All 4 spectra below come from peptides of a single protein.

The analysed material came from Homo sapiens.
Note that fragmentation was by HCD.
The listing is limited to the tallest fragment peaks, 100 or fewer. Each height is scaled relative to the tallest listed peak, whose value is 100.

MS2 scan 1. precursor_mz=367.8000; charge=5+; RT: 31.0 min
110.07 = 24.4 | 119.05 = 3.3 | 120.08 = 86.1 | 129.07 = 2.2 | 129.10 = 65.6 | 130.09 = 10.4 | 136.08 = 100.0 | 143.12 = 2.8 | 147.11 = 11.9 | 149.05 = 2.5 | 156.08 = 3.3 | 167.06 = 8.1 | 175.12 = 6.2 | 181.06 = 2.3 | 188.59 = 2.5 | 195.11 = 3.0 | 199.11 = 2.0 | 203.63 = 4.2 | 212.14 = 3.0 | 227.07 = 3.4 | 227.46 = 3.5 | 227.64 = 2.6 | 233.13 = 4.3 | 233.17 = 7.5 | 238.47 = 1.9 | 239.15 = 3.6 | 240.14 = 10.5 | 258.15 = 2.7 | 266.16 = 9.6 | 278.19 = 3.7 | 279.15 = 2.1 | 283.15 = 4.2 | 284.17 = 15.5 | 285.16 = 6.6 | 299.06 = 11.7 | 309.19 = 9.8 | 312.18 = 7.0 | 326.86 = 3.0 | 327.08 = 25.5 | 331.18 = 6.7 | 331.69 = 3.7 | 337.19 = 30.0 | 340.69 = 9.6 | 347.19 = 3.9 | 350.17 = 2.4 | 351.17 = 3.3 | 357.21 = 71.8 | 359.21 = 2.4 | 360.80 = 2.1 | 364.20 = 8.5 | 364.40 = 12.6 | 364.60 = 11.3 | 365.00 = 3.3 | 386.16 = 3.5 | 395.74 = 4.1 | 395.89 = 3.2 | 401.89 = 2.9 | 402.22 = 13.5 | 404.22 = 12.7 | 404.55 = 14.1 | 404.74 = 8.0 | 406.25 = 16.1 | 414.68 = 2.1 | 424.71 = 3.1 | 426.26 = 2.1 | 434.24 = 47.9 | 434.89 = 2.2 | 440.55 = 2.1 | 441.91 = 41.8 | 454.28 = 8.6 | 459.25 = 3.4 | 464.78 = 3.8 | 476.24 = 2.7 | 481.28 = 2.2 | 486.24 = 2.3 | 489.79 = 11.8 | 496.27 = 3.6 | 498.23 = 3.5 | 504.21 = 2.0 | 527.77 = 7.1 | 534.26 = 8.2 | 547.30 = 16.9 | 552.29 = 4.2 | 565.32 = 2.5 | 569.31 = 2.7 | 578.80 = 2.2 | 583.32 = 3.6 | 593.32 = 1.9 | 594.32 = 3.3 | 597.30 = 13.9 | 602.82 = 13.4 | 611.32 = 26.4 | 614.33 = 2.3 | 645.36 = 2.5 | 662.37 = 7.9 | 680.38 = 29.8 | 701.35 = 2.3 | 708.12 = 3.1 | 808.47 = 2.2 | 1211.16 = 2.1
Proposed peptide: QKPPYQDGLKPEGIHK [fairly high]
Fragment matches:
147.11	y1 +K
284.17	y2 +H
454.28	y4 +GI
227.64	y4++
583.32	y5 +E
195.11	y5+++
680.38	y6 +P
340.69	y6++
227.46	y6+++
808.47	y7 +K
404.74	y7++
489.79	y9++ +GL
326.86	y9+++
547.30	y10++ +D
614.33	b5
129.10	y1-H2O
130.09	y1-NH3
266.16	y2-H2O
565.32	y5-H2O
662.37	y6-H2O
331.69	y6-H2O++
395.74	y7-H2O++
481.28	y9-NH3++
602.82	y11-NH3++
239.15	b2-H2O
240.14	b2-NH3
337.19	b3-NH3
434.24	b4-NH3
597.30	b5-NH3
569.31	b10-H2O++
364.20	precursor-H2O^5
364.40	precursor-NH3^5
486.24	internal PPYQ
504.21	internal PYQD
110.07	immonium H
136.08	immonium Y
364.60	precursor-NH3^5 iso1

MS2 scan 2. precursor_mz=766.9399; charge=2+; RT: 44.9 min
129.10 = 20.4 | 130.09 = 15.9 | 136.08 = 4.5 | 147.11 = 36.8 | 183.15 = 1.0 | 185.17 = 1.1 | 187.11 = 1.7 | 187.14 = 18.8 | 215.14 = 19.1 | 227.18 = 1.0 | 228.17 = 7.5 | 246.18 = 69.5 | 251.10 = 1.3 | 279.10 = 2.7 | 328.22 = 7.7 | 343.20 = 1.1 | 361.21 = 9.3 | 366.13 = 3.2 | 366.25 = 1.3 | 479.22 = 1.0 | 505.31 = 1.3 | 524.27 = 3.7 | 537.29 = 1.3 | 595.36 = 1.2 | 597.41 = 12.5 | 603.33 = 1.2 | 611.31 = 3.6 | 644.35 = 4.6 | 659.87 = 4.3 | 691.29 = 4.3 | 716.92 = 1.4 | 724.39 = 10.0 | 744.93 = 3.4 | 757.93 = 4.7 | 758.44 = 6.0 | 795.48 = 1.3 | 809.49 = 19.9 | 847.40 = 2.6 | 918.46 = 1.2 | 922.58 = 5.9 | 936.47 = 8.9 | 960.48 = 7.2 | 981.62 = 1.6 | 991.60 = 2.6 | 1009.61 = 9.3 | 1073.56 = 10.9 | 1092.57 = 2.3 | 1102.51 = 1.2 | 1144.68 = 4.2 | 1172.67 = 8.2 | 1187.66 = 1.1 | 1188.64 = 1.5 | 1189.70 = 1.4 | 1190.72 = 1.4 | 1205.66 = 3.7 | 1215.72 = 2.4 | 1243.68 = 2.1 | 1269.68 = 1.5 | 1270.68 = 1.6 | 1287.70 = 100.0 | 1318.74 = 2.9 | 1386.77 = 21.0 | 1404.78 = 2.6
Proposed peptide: TLILRPDLSYDVK [high]
Fragment matches:
147.11	y1 +K
246.18	y2 +V
361.21	y3 +D
524.27	y4 +Y
611.31	y5 +S
724.39	y6 +L
936.47	y8 +PD
1092.57	y9 +R
1205.66	y10 +L
603.33	y10++
1318.74	y11 +I
659.87	y11++
215.14	b2 +TL
328.22	b3 +I
597.41	b5 +LR
809.49	b7 +PD
922.58	b8 +L
1009.61	b9 +S
505.31	b9++
1172.67	b10 +Y
1287.70	b11 +D
644.35	b11++
1386.77	b12 +V
129.10	y1-H2O
130.09	y1-NH3
228.17	y2-H2O
343.20	y3-H2O
918.46	y8-H2O
1187.66	y10-H2O
1188.64	y10-NH3
991.60	b9-H2O
1269.68	b11-H2O
1270.68	b11-NH3
187.14	a2
981.62	a9
1144.68	a10
757.93	precursor-H2O++
227.18	internal LI
251.10	internal SY
279.10	internal YD
366.13	internal SYD
479.22	internal DLSY
691.29	internal PDLSYD
136.08	immonium Y
758.44	precursor-H2O++ iso1

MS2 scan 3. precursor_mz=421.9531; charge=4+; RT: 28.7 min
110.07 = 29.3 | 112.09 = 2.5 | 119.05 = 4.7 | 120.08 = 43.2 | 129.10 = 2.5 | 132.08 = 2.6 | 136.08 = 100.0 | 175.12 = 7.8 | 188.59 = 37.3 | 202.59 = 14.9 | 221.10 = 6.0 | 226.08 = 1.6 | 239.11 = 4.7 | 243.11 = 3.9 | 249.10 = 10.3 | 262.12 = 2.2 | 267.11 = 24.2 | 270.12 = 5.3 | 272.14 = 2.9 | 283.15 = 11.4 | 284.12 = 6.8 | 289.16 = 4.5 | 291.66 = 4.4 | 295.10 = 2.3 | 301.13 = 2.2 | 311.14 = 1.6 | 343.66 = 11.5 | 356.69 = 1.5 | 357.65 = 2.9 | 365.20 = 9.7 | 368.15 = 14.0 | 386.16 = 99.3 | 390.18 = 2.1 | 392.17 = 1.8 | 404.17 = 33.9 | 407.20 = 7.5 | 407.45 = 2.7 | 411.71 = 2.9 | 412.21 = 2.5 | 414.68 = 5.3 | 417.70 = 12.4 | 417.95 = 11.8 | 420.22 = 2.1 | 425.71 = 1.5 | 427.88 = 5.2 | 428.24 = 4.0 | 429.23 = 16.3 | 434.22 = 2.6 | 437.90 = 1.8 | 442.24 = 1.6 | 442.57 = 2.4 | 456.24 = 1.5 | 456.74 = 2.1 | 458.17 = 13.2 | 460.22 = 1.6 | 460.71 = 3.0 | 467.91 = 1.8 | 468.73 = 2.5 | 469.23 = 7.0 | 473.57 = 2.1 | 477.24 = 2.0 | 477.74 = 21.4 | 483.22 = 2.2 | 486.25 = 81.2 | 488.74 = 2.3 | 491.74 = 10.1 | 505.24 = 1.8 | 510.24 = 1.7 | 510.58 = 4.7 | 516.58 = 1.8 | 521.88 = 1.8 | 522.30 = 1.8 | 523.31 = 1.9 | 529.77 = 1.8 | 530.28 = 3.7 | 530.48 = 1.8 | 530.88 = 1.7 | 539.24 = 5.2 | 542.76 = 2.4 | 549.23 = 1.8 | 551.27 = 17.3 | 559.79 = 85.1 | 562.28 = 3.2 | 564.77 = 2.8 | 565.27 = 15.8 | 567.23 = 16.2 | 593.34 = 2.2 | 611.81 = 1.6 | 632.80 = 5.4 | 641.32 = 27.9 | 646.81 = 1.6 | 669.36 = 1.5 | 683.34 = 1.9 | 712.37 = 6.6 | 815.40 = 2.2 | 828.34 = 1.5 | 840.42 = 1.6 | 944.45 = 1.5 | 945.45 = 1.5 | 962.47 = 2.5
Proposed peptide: HEHYFNQFHRRN [high]
Fragment matches:
289.16	y2 +RN
291.66	y4++ +HR
365.20	y5++ +F
429.23	y6++ +Q
486.25	y7++ +N
559.79	y8++ +F
641.32	y9++ +Y
427.88	y9+++
473.57	y10+++ +H
516.58	y11+++ +E
267.11	b2 +HE
404.17	b3 +H
202.59	b3++
567.23	b4 +Y
284.12	b4++
357.65	b5++ +F
828.34	b6 +N
414.68	b6++
272.14	y2-NH3
428.24	y3-NH3
712.37	y5-NH3
356.69	y5-NH3++
840.42	y6-NH3
477.74	y7-NH3++
551.27	y8-NH3++
632.80	y9-NH3++
249.10	b2-H2O
386.16	b3-H2O
239.11	a2
539.24	a4
417.70	precursor-NH3++++
243.11	internal NQ
262.12	internal FN
283.15	internal YF-CO
301.13	internal HY
311.14	internal YF
390.18	internal FNQ
110.07	immonium H
112.09	immonium R-NH3
120.08	immonium F
136.08	immonium Y
417.95	precursor-NH3++++ iso1

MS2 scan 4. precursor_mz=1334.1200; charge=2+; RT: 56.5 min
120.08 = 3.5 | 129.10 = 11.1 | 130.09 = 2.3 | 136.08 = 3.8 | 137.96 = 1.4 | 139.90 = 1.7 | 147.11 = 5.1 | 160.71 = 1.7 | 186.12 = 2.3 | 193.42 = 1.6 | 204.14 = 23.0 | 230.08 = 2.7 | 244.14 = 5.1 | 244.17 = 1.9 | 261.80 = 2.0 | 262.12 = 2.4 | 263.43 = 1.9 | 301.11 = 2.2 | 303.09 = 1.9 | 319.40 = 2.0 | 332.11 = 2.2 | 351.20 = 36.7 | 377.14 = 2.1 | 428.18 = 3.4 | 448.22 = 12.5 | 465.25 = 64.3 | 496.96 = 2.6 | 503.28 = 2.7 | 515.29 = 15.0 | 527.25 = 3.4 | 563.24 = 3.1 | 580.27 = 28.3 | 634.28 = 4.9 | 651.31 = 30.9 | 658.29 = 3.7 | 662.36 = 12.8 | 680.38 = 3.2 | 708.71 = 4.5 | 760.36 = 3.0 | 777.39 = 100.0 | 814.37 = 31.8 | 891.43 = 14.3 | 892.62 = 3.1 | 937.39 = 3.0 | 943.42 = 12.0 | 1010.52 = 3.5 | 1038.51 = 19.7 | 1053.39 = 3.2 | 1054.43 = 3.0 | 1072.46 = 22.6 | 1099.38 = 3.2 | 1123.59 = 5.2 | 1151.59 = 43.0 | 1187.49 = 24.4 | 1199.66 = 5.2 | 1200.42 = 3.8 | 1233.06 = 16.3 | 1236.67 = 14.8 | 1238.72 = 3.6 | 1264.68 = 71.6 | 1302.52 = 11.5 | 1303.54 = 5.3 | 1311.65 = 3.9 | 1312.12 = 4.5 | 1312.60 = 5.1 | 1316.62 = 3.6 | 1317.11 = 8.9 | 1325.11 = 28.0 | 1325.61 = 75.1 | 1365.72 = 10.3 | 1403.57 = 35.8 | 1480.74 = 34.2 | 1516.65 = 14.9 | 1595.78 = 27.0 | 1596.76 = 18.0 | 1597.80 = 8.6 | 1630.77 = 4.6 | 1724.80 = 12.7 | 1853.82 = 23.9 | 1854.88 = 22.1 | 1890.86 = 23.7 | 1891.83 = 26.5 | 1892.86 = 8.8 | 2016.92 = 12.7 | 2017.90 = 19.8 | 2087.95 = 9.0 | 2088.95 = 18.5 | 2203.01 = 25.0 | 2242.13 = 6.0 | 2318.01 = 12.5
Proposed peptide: RSGTIFDNFLITDDEEYADNFGK [high]
Fragment matches:
147.11	y1 +K
204.14	y2 +G
351.20	y3 +F
465.25	y4 +N
580.27	y5 +D
651.31	y6 +A
814.37	y7 +Y
943.42	y8 +E
1072.46	y9 +E
1187.49	y10 +D
1302.52	y11 +D
1403.57	y12 +T
1516.65	y13 +I
1890.86	y16 +NFL
244.14	b2 +RS
515.29	b5 +GTI
662.36	b6 +F
777.39	b7 +D
891.43	b8 +N
1038.51	b9 +F
1151.59	b10 +L
1264.68	b11 +I
1365.72	b12 +T
1480.74	b13 +D
1595.78	b14 +D
1724.80	b15 +E
2016.92	b17 +EY
2087.95	b18 +A
2203.01	b19 +D
129.10	y1-H2O
130.09	y1-NH3
186.12	y2-H2O
448.22	y4-NH3
563.24	y5-NH3
634.28	y6-NH3
760.36	b7-NH3
1123.59	a10
1236.67	a11
1325.11	precursor-H2O++
1325.61	precursor-NH3++
230.08	internal DN
262.12	internal NF
332.11	internal TDD
377.14	internal FDN
120.08	immonium F
136.08	immonium Y
2088.95	b18 iso1

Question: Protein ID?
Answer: Calreticulin-3 (CALR3, Q96L12).

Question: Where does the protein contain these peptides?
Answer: TLILRPDLSYDVK (173-185), QKPPYQDGLKPEGIHK (257-272), RSGTIFDNFLITDDEEYADNFGK (308-330), HEHYFNQFHRRN (371-382).

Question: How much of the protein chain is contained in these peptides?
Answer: A total of 64 of 384 residues (17%).